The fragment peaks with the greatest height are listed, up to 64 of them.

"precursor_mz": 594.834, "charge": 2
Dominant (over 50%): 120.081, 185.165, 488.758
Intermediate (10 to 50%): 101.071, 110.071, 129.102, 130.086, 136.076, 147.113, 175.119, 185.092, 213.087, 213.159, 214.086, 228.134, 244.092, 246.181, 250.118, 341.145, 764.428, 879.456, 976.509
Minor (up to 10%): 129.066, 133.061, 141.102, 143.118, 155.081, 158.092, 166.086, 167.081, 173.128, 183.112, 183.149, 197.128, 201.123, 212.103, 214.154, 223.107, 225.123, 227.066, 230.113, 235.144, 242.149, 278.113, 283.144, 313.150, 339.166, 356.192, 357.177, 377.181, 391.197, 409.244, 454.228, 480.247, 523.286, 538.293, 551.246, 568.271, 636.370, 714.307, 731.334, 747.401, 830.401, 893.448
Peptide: LVPDQLNYVK - 99%
Monoisotopic mass: 1187.6550 Da | Bond coverage: 9 of 9 | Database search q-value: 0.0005 | Precursor neutral mass: 1187.653 Da
Explained peaks: {"y1": 147.113, "y2": 246.181, "y3": 409.244, "y4": 523.286, "y5": 636.370, "y6": 764.428, "y7": 879.456, "y8": 976.509, "y8^2": 488.758, "y9^2": 538.293, "b2": 213.159, "y1-H2O": 129.102, "y1-NH3": 130.086, "y6-NH3": 747.401, "y8-NH3^2": 480.247, "a2": 185.165, "int PD-CO": 185.092, "int VP": 197.128, "int PD": 213.087, "int QL-CO": 214.154, "int LN": 228.134, "int QL": 242.149, "int DQ": 244.092, "int NY-CO": 250.118, "int NY": 278.113, "int PDQ": 341.145, "int QLN": 356.192, "int DQL": 357.177, "int NYV": 377.181, "int LNY": 391.197, "int PDQL": 454.228, "int PDQLN": 568.271, "int PDQLNY": 731.334, "imm Q": 101.071, "imm Y": 136.076}

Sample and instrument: Sample source (organism): Brugia malayi. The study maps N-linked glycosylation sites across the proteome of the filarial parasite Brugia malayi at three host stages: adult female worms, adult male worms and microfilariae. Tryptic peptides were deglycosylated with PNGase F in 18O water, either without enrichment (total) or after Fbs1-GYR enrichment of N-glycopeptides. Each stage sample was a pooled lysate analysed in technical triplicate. The sample: material: microfilariae; time: microfilariae; treatment: PNGase F deglycosylation in 18O water; extract: total tryptic peptides (no enrichment). Digestion protease: trypsin. Setup: Q Exactive, HCD.